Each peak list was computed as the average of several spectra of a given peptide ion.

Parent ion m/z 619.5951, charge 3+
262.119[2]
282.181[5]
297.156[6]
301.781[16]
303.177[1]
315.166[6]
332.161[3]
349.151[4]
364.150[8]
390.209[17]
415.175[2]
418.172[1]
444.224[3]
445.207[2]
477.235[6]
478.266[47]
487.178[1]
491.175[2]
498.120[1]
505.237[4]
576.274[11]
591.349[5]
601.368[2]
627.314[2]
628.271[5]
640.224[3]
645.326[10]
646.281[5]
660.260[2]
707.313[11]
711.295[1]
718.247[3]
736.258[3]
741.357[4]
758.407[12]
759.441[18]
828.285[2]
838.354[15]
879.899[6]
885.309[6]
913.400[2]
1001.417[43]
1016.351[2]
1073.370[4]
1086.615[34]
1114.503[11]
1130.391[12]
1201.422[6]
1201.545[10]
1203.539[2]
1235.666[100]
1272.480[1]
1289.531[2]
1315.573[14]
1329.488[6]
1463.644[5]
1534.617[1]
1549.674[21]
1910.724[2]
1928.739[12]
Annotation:
| m/z | ion |
|---|---|
| 297.156 | b3-H2O |
| 303.177 | y3 |
| 315.166 | b3 |
| 349.151 | int(SFN) |
| 390.209 | y4 |
| 444.224 | b4-H2O |
| 445.207 | b4-NH3 |
| 505.237 | y5 |
| 576.274 | b5 |
| 646.281 | b6-NH3 |
| 707.313 | y7 |
| 838.354 | y8 |
| 1001.417 | b8-H2O |
Leading candidate: QVSFNSIY[+79.9663]MMADSGAR
Reliability: weak, 60%
Alternative assignments: QVSFNS[+79.9663]IYMMADSGAR, very weak, 15%; QVS[+79.9663]FNSIYMMADSGAR, very weak, 10%
Same sequence; the site is what is uncertain.

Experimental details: The sample originates from Escherichia coli. The technique used to fragment the peptides was HCD.